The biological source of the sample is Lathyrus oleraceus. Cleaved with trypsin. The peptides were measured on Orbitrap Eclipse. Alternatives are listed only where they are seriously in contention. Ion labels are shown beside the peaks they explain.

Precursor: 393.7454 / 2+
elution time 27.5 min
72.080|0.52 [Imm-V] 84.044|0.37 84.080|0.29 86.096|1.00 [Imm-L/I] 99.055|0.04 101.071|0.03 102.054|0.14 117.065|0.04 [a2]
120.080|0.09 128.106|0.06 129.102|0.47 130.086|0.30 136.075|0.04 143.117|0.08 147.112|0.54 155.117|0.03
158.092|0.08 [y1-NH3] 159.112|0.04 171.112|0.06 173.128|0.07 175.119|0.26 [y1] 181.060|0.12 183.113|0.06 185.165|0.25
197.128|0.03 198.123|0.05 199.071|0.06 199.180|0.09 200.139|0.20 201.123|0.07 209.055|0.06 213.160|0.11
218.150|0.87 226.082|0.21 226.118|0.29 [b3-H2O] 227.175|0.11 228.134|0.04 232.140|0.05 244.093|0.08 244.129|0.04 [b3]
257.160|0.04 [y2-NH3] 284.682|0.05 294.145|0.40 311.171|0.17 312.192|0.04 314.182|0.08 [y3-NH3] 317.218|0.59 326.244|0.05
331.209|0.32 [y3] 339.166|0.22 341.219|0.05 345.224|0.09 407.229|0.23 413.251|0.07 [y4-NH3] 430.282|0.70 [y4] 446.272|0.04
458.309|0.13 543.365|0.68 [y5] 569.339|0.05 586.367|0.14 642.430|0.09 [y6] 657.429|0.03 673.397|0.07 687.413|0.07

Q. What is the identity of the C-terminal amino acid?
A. Arginine, symbol R.

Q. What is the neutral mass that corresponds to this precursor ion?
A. It comes to 785.476 Da, via (m/z − 1.00728) × 2.

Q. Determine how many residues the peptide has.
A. 8 residues.

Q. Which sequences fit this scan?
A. GSVIVGVR (90%)
Another precursor seems to contribute: VTQILGR (2+), giving 201.123 is b2, 232.140 is y2, 345.224 is y3, 458.309 is y4, 586.367 is y5, 687.413 is y6